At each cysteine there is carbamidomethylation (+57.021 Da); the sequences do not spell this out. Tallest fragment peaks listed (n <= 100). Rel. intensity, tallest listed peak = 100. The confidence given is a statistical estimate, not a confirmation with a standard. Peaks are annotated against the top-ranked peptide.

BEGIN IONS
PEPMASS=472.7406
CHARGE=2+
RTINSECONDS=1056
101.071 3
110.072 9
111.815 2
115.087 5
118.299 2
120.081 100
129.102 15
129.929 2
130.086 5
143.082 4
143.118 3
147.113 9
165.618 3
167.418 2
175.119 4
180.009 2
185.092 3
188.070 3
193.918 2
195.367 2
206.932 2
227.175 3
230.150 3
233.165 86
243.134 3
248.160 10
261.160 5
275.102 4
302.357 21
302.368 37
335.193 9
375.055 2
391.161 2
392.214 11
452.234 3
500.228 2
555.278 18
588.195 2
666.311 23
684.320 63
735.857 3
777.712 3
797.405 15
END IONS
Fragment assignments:
  120.08 imm(F)
  129.10 y1-H2O+
  130.09 y1-NH3+
  147.11 y1+
  230.15 y2-H2O+
  233.17 a2+
  243.13 internal IE
  248.16 y2+
  261.16 b2+
  335.19 y3+
  392.21 y4+
  555.28 y5+
  666.31 y6-H2O+
  684.32 y6+
  797.41 y7+
Best hit: FIEYGSTK
Match probability: 99%
Modified residues: none
Theoretical neutral mass: 943.4651 Da
Explained intensity: 74%
Cleavages seen: 7 of 7
Protein's organism: Legionella pneumophila
Stretches of unproven order: none

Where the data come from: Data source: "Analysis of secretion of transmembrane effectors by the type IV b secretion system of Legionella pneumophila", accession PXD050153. Sample from Legionella pneumophila. Digestion: trypsin. These are HCD spectra acquired on Q Exactive.